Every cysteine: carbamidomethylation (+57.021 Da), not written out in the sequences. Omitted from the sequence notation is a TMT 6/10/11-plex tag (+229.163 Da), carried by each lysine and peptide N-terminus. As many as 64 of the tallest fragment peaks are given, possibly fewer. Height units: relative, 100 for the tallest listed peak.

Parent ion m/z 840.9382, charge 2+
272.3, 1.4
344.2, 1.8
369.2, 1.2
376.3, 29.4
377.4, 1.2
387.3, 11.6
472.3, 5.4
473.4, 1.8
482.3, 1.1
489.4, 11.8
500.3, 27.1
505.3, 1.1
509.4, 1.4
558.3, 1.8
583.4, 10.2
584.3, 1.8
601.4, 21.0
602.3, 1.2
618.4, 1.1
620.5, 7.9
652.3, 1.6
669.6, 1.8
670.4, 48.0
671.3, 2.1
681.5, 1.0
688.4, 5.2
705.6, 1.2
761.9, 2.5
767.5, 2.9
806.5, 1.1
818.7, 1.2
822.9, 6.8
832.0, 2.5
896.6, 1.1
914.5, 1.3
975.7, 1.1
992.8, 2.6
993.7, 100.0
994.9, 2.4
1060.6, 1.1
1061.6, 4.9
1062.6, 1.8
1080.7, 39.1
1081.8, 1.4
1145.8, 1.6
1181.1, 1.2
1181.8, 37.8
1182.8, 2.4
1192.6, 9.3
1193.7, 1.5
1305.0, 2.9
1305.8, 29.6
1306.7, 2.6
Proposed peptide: GSVEEMMSQPK
Conf.: likely
Could also be: GSVEEMMSPQK (long shot)
The peaks leave doubt about the order of one residue pair.
Explained peaks (top candidate): {"b7": 993.7, "b8": 1080.7, "b10": 1305.8, "y1": 376.3, "y3": 601.4, "y3-H2O": 583.4, "y4": 688.4, "y7-H2O": 1061.6, "b10+i": 1306.7, "p-H2O²⁺": 832.0, "b7+i": 994.9, "y3-H2O+i": 584.3, "b8+i": 1081.8, "y1+i": 377.4}

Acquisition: Origin (species): Mus musculus. Recorded for this sample: strain: Diversity Outbred; material: heart; mixed in run: 10 mice of ages 6, 12 and 18 months, both sexes. The protein sample was treated with trypsin for digestion. Fragmentation by CID; spectra measured on Orbitrap Fusion. Expect fragment mass errors of up to 0.5 m/z.